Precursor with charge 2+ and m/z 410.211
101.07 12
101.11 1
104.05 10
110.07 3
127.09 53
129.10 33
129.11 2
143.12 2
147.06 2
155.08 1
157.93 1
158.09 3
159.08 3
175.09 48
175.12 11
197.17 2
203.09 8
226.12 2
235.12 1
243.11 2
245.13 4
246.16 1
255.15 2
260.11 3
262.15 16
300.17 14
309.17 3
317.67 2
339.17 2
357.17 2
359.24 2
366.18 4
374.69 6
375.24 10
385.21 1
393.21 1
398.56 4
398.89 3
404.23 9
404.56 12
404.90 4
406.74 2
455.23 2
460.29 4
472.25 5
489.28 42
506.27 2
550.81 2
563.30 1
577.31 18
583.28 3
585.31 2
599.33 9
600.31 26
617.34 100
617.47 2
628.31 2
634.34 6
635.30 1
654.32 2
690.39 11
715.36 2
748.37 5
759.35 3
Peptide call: AMQNLSR
Assignment confidence: confident
Modifications: none | Molecular formula: C32H58N12O11S | Theoretical neutral mass: 818.4069 Da | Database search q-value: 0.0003 | Taxon: Akkermansia muciniphila | Observed mass: 818.407 Da
Ions assigned:
617.34 y5
175.09 a2
489.28 y4
600.31 y5-NH3
262.15 y2
300.17 y5-H2O++
101.07 imm(Q)
175.12 y1
104.05 imm(M)
375.24 y3
599.33 y5-H2O
203.09 b2
374.69 y6++
748.37 y6
472.25 y4-NH3
366.18 y6-NH3++
245.13 y2-NH3
309.17 y5++
260.11 MQ internal
158.09 y1-NH3
129.11 imm(R)
243.11 QN internal

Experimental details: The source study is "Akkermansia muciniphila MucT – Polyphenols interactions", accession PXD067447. Organism: Akkermansia muciniphila ATCC BAA-835. Conditions of this sample: strain: MucT (ATCC BAA-835); material: cells; medium: basal medium; treatment: vehicle control; time: 12 h. The proteins underwent trypsin digestion. Precursors were fragmented using HCD; instrument: Orbitrap Exploris 480.